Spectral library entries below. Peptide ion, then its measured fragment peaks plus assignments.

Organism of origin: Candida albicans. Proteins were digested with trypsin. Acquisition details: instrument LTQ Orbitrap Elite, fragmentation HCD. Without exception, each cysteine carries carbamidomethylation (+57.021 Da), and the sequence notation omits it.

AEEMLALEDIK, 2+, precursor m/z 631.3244
102.056 39 imm(E)
120.082 16
129.103 21 y1-H2O
130.087 14 y1-NH3
136.077 13
147.114 31 y1
155.082 21
157.134 12 int. LA-CO
159.092 15
173.093 97 a2
185.130 22 int. LA
187.072 18
187.145 45
199.145 20
201.088 100 b2
215.140 44
227.141 16
233.097 11 int. EM-CO
247.112 13
259.093 11 int. EE
260.198 37 y2
261.092 13 int. EM
274.121 12
330.131 43 b3
358.163 20 int. LED
375.227 17 y3
429.201 21 int. ALED
434.226 13
504.269 20 y4
542.286 11
617.353 24 y5
688.394 51 y6
704.336 13
801.476 30 y7
867.444 47
890.419 14
932.514 17 y8
938.483 23
1051.564 16
1061.559 17 y9
Confidence in the match: 0.99

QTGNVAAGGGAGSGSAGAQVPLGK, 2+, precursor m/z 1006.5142
101.072 6 a1
129.103 8 y1-H2O
147.114 6 y1
172.073 6 int. GN
186.125 6 y2-H2O
204.136 27 y2
226.120 5
230.115 6 b2
273.121 6 int. TGN
317.221 7 y3
339.131 7
356.157 6
372.190 9 int. TGNV
383.170 7 b4-H2O
384.154 17 b4-NH3
401.180 8 b4
414.274 100 y4
438.202 8
455.229 8
482.240 7 b5-H2O
483.223 44 b5-NH3
500.248 7 b5
513.342 10 y5
537.239 5
553.276 5 b6-H2O
554.260 14 b6-NH3
571.285 6 b6
625.298 8 b7-NH3
769.460 8 y8
957.450 7
988.485 7
990.493 9
998.004 8 precursor-NH3^2
1028.480 6 b13
1099.526 5
1128.601 9 y13
1313.689 7 y16
1370.709 21 y17
1441.749 18 y18
1512.789 17 y19
Confidence in the match: 0.99